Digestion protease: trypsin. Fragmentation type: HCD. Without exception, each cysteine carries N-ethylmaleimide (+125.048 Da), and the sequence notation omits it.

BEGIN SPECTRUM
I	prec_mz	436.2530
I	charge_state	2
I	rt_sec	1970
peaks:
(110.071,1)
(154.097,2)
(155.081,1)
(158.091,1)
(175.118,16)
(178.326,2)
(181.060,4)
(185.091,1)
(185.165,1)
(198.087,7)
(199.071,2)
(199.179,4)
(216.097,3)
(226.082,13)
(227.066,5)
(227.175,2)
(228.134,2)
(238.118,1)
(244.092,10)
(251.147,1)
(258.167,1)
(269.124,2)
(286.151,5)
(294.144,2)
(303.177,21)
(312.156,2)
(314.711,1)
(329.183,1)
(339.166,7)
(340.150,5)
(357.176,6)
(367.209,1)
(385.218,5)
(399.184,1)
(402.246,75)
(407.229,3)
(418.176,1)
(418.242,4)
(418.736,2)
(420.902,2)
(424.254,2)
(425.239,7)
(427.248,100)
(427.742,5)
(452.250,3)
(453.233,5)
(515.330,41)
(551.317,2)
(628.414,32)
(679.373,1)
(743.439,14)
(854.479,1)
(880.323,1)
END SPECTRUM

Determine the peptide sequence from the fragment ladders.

Charge 2+ and m/z 436.2530 put the neutral mass of the precursor at 870.491 Da.

y series read C-terminus first; origin at water plus a proton (19.018):
y1 175.118: +156.100 = R
y2 303.177: +128.059 = Q
y3 402.246: +99.069 = V
y4 515.330: +113.084 = L/I
y5 628.414: +113.084 = L/I
y6 743.439: +115.025 = D
What remains between the final y ion and the whole peptide (MH+)? 128.06 = Q

Reading the b ions from the N-terminus, with a proton (1.007) as the start:
b2 244.092: +243.085 = tentatively D + Q, or E + N, or G + W, order unknown
b3 357.176: +113.084 = L/I

QDLIVQR, calculated mass 870.492 Da, is the peptide that was matched. Caveat: nothing in these steps tells L from I.

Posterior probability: 99%
Fragment annotation: 158.091: y1-NH3+, 175.118: y1+, 199.179: int. LI-CO, 216.097: a2+, 226.082: b2-H2O+, 227.066: b2-NH3+, 227.175: int. LI, 228.134: int. VQ, 244.092: b2+, 258.167: y4++, 286.151: y2-NH3+, 303.177: y2+, 314.711: y5++, 329.183: a3+, 339.166: b3-H2O+, 340.150: b3-NH3+, 357.176: b3+, 385.218: y3-NH3+, 402.246: y3+, 427.248: precursor-H2O++, 427.742: precursor-NH3++, 452.250: b4-H2O+, 453.233: b4-NH3+, 515.330: y4+, 551.317: b5-H2O+, 628.414: y5+, 679.373: b6-H2O+, 743.439: y6+